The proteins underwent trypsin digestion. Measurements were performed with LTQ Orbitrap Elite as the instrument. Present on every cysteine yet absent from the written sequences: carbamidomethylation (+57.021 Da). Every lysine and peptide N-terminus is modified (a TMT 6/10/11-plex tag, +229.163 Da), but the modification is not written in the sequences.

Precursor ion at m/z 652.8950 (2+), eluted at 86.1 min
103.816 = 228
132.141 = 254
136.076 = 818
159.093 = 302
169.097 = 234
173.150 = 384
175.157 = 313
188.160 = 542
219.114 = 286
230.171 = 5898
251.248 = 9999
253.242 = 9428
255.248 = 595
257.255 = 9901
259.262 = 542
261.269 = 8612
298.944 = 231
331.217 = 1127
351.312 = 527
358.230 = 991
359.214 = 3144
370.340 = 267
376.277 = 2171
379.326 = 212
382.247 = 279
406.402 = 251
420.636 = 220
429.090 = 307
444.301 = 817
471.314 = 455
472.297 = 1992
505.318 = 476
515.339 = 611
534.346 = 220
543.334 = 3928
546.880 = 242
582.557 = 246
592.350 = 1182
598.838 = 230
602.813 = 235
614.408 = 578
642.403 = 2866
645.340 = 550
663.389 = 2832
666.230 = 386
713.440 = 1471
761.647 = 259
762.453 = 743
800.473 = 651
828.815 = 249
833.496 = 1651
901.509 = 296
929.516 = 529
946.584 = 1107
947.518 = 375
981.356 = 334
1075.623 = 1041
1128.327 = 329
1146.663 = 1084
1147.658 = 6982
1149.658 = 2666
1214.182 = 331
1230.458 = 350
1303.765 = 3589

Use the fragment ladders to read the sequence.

Precursor neutral mass is 1303.775 Da (m/z 652.8950, charge state 2+).

Here is the y series, read from the C-terminus and starting from water plus a proton (19.018):
y1 376.277: +357.259 = K(+229.16)
y2 505.318: +129.041 = E
y3 592.350: +87.032 = S
y4 663.389: +71.039 = A
y5 762.453: +99.064 = V
y6 833.496: +71.043 = A
y7 946.584: +113.088 = L/I
Between the last y ion and the whole peptide (MH+): 358.20 = E with the terminal +229.16

The b ions, taken from the N-terminus, build up from a proton (1.007):
b1 359.214: +358.207 = E with the terminal +229.16
b2 472.297: +113.083 = L/I
b3 543.334: +71.037 = A
b4 642.403: +99.069 = V
b5 713.440: +71.037 = A
b6 800.473: +87.033 = S
b7 929.516: +129.043 = E
MH+ minus water minus the last b ion: 357.26 = K(+229.16)

Peptide: ELAVASEK | calculated mass: 1303.775 Da. The mass differences alone cannot distinguish L from I.

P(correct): 0.99
Explained peaks: 376.277 y(1), 505.318 y(2), 592.350 y(3), 663.389 y(4), 762.453 y(5), 833.496 y(6), 946.584 y(7), 359.214 b(1), 472.297 b(2), 543.334 b(3), 642.403 b(4), 713.440 b(5), 800.473 b(6), 929.516 b(7), 331.217 a(1), 444.301 a(2), 515.339 a(3), 614.408 a(4), 230.171 tag ion